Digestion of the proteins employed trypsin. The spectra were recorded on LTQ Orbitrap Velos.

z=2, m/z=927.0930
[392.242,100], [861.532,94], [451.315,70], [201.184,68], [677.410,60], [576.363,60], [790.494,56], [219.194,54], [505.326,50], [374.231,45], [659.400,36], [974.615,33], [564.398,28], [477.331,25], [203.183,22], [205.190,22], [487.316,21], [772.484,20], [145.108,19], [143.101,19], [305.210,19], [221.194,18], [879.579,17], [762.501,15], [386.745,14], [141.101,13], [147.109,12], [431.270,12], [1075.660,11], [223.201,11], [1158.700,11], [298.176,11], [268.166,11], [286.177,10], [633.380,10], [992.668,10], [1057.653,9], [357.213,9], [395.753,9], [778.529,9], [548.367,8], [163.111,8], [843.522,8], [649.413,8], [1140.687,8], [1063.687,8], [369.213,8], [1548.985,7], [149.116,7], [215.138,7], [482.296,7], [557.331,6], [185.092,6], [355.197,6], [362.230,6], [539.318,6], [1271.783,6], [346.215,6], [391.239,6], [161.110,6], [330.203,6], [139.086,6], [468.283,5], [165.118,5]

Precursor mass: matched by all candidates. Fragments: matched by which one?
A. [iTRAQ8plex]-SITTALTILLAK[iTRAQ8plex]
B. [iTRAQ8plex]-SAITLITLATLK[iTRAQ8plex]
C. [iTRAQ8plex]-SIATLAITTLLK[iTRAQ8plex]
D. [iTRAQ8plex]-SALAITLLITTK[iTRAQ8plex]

(C)
Count of matched b and y ions: 3 for A, 7 for B, 14 for C and 7 for D.

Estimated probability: 99%
Peak identities: internal TL 215.138 | internal IAT-H2O 268.166 | internal IAT 286.177 | intact tag 305.210 | internal ATLA 357.213 | b1+ 392.242 | y1+ 451.315 | a2+ 477.331 | b2-H2O+ 487.316 | b2+ 505.326 | a3+ 548.367 | y2+ 564.398 | b3+ 576.363 | a4+ 649.413 | b4-H2O+ 659.400 | b4+ 677.410 | a5+ 762.501 | b5-H2O+ 772.484 | y4+ 778.529 | b5+ 790.494 | b6-H2O+ 843.522 | b6+ 861.532 | y5+ 879.579 | b7+ 974.615 | y6+ 992.668 | b8-H2O+ 1057.653 | y7+ 1063.687 | b8+ 1075.660 | b9-H2O+ 1158.700 | b10-H2O+ 1271.783